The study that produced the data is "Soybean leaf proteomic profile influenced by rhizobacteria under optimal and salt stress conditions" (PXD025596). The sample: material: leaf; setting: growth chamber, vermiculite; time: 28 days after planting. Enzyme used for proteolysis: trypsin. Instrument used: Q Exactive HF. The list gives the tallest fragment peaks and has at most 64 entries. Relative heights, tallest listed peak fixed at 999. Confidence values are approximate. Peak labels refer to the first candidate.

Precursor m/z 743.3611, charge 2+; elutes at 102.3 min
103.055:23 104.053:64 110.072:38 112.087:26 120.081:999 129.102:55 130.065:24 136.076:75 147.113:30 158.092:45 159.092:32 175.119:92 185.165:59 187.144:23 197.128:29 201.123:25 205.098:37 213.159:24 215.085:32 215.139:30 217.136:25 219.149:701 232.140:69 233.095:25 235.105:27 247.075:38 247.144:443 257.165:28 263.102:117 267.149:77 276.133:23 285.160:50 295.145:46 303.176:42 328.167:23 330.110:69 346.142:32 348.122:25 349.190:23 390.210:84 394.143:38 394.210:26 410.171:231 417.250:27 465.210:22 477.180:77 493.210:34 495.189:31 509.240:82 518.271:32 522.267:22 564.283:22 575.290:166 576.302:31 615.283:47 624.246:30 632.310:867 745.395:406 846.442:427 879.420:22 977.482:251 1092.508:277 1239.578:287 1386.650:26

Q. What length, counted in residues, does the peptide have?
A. Number of residues: 14.

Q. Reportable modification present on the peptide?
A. No, nothing to report.

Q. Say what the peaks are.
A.
y1	175.119
y2	232.140
y3	303.176
y4	390.210
y5	518.271
y6	575.290
y7	632.310
y8	745.395
y9	846.442
y10	977.482
y11	1092.508
y12	1239.578
y13	1386.650
b2	247.144
b3	394.210
b4	509.240
y1-NH3	158.092
y7-NH3	615.283
a2	219.149
TI-CO internal	187.144
TI-H2O internal	197.128
MT-H2O internal	215.085
TI internal	215.139
MT internal	233.095
DM internal	247.075
FD internal	263.102
FF-CO internal	267.149
FF internal	295.145
DMT-H2O internal	330.110
DMT internal	348.122
FDM internal	394.143
FFD internal	410.171
FDMT internal	495.189
immonium M	104.053
immonium R-NH3	112.087
immonium F	120.081

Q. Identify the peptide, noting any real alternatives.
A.
1) VFFDMTIGGQSAGR | 99%

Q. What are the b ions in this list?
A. b2, b3 and b4.

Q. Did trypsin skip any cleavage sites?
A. None were missed.